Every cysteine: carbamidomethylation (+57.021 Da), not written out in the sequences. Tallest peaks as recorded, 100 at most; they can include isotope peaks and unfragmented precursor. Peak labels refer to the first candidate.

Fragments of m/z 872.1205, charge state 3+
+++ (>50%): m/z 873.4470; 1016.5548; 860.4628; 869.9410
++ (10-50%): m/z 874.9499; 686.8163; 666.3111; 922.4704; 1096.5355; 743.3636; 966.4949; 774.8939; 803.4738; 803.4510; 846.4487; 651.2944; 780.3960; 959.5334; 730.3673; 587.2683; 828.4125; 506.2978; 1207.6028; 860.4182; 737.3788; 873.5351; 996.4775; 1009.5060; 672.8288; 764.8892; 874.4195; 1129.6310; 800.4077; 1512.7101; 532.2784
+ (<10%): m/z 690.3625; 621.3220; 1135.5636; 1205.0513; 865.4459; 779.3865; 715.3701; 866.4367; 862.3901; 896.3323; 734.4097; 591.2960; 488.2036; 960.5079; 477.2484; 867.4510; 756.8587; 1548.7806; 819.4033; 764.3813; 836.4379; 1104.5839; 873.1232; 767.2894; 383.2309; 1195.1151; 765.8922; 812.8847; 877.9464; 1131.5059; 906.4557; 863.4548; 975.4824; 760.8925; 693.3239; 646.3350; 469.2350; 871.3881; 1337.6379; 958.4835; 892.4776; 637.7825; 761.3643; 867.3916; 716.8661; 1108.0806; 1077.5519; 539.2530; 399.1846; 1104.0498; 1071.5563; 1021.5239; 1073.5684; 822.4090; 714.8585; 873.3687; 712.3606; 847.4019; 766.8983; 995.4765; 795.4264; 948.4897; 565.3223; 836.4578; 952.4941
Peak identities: [(477.2484, "y4"), (591.2960, "y5"), (690.3625, "y6"), (803.4510, "y7"), (860.4628, "y8"), (959.5334, "y9"), (1016.5548, "y10"), (1129.6310, "y11"), (565.3223, "y11^2+"), (488.2036, "b8^2+"), (587.2683, "b10^2+"), (651.2944, "b12^2+"), (686.8163, "b13^2+"), (743.3636, "b14^2+"), (828.4125, "b16^2+"), (877.9464, "b17^2+"), (906.4557, "b18^2+"), (819.4033, "b16-H2O^2+"), (866.4367, "precursor-NH3^3+")]
Candidate sequences:
1) YFHSNDNPVVAGALLGVGIVNCGIK [0.99]
Elemental formula: C117H184N32O34S
Mass error: +0.9 ppm
Intensity explained: 27%
Bonds covered: 12 of 24
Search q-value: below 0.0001
Observed mass: 2613.340 Da

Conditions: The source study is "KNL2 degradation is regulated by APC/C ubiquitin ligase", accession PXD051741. Taxon: Arabidopsis thaliana. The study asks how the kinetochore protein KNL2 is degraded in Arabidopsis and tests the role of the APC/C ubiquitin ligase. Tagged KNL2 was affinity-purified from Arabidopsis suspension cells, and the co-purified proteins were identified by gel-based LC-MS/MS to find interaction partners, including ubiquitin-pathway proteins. Sample details: extract: IgG bead affinity purification, in-gel tryptic digest. Protease for the digest: trypsin. Acquisition instrument: maXis.